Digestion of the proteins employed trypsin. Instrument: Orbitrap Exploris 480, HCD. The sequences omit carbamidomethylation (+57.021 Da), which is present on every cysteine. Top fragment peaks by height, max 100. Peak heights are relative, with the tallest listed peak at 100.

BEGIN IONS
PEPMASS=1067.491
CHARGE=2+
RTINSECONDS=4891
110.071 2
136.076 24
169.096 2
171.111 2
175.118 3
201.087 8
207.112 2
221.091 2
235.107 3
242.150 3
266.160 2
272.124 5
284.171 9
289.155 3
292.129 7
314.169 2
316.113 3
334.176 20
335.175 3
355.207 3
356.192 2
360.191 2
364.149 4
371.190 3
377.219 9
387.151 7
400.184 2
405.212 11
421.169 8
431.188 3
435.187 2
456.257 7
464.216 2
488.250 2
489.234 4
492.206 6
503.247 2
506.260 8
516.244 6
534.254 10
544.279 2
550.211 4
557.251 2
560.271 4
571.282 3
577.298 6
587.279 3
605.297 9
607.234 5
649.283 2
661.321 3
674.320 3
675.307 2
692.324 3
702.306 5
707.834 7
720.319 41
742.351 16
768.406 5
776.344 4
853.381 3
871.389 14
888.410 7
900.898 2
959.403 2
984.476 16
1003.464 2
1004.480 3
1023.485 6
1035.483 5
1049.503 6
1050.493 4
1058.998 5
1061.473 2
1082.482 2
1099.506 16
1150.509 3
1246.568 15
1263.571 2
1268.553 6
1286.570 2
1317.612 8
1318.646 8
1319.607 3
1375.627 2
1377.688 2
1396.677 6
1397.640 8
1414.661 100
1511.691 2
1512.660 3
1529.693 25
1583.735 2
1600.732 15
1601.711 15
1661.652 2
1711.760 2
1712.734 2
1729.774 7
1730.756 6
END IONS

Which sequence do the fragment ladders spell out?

The precursor appears at m/z 1067.491 with charge 2+; its neutral mass is 2132.967 Da.

The y series goes from the C-terminus, and its starting value is water plus a proton (19.018):
y2 284.171: +265.153 = tentatively H + K, order unknown
y3 355.207: +71.036 = A
y4 456.257: +101.050 = T
y5 571.282: +115.025 = D
y7 742.351: +171.069 = tentatively G + N, order unknown
y8 871.389: +129.038 = E
y9 984.476: +113.087 = L/I
y10 1099.506: +115.030 = D
y11 1246.568: +147.062 = F
y12 1317.612: +71.044 = A
y13 1414.661: +97.049 = P
y14 1529.693: +115.032 = D
y15 1600.732: +71.039 = A
y16 1729.774: +129.042 = E
Interval from the last y ion to the full peptide (MH+): 404.20 = residues left unassigned

b ions in order from the N-terminus, measured from a proton (1.007):
b2 171.111: +170.104 = tentatively A + V, or G + L/I, order unknown
b3 334.176: +163.065 = Y
b4 405.212: +71.036 = A
b5 534.254: +129.042 = E
b6 605.297: +71.043 = A
b7 720.319: +115.022 = D
b9 888.410: +168.091 = tentatively A + P, order unknown
b10 1035.483: +147.073 = F
b11 1150.509: +115.026 = D

Result: <170.104>YAEADPAFDLE<171.069>DTA<265.153>, incomplete where a mass is shown. Mass does not tell L from I, so L stands for either.

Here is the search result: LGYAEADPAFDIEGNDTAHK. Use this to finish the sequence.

Gap 170.104 -> LG (170.106)
Gap 171.069 -> GN (171.064)
Gap 265.153 -> HK (265.154)
The peptide's calculated mass is 2132.965 Da.

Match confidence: 99%
Identified fragments: y13 1414.661, b7 720.319, y14 1529.693, immonium Y 136.076, b3 334.176, y7 742.351, y10 1099.506, y9 984.476, y15 1600.732, y11 1246.568, y8 871.389, b4 405.212, b5 534.254, y2 284.171, b6 605.297, a4 377.219, internal GYAE 421.169, a5 506.260, y13-17 1397.640, internal AE 201.087, y12 1317.612, y4 456.257, b9 888.410, internal AEAD 387.151, y13^2 707.834, y16 1729.774, internal GYA 292.129, y13-18 1396.677, b5-18 516.244, a6 577.298, b7-18 702.306, b10 1035.483, prec-17^2 1058.998, internal AEA 272.124, internal YAE 364.149, internal YA 235.107, y5 571.282, y14-17 1512.660, b11 1150.509, internal EAD 316.113, y3 355.207, b6-18 587.279, a7 692.324, y8-18 853.381, internal PAFDI 544.279, y14-18 1511.691, y16-18 1711.760, y2-18 266.160, internal GY 221.091, internal YAEA 435.187, b12 1263.571, y17^2 900.898, internal YA-28 207.112, b2 171.111, immonium H 110.071, internal PA 169.096, y10-17 1082.482, y16-17 1712.734